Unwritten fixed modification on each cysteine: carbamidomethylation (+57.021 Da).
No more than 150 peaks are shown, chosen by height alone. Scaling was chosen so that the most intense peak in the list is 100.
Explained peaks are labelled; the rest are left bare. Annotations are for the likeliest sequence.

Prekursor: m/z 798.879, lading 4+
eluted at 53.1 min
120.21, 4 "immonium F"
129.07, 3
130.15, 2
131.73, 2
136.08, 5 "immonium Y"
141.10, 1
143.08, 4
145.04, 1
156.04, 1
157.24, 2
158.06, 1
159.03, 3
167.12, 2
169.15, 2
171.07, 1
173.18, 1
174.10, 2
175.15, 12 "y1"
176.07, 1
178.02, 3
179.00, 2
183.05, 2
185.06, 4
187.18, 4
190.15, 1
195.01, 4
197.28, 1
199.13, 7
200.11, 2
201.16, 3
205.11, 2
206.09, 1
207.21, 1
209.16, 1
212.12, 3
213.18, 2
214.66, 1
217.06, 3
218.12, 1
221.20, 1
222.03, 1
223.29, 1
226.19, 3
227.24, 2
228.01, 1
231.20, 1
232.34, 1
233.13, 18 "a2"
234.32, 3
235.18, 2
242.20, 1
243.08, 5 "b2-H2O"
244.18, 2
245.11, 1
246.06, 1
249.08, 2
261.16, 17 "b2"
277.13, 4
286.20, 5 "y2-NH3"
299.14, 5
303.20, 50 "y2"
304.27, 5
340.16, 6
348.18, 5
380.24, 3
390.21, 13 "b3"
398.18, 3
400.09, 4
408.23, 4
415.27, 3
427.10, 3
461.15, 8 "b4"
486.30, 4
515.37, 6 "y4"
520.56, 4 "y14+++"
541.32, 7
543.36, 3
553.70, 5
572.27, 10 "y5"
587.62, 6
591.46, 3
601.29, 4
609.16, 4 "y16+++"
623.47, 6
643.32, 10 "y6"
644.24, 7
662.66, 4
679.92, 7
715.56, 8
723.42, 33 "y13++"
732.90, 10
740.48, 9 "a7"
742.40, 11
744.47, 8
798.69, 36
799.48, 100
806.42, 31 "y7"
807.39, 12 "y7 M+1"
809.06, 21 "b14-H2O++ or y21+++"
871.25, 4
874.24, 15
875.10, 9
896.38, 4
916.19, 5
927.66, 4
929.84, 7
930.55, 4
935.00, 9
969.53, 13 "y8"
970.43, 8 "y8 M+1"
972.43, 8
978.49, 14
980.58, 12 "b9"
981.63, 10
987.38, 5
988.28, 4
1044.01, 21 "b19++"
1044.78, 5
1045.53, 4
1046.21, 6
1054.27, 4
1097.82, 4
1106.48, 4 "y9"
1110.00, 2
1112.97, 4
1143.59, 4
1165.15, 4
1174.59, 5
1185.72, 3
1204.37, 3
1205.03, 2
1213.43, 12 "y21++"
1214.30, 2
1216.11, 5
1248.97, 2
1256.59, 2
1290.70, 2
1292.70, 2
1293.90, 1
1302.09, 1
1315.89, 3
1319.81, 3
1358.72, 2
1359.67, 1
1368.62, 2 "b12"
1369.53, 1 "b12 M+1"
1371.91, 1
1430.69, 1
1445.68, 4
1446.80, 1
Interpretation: LFEAIGHPDKEMHEIPGANHYYAGPDQR (secure)
Modified residues: none | Backbone bonds with an ion: 16 of 27 | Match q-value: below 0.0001 | Protein: Alpha/beta hydrolase fold protein (MSMEI_2029, I7FAC0) | Precursor neutral mass: 3191.487 Da | Order not shown by the fragments: L1-F2, I5-H7, P8-D9, K10-M12, H13-E14, P16-N19, P25-D26

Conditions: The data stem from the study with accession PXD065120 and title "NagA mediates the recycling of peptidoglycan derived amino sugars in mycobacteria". Sample origin: Mycolicibacterium smegmatis. Recorded for this sample: material: whole cells; medium: Middlebrook 7H9; time: mid-exponential phase (OD600 0.8); genotype: wild type. The enzyme used for digestion was trypsin. The instrument was Orbitrap Fusion. MS2 resolution: low (0.5 m/z tolerance).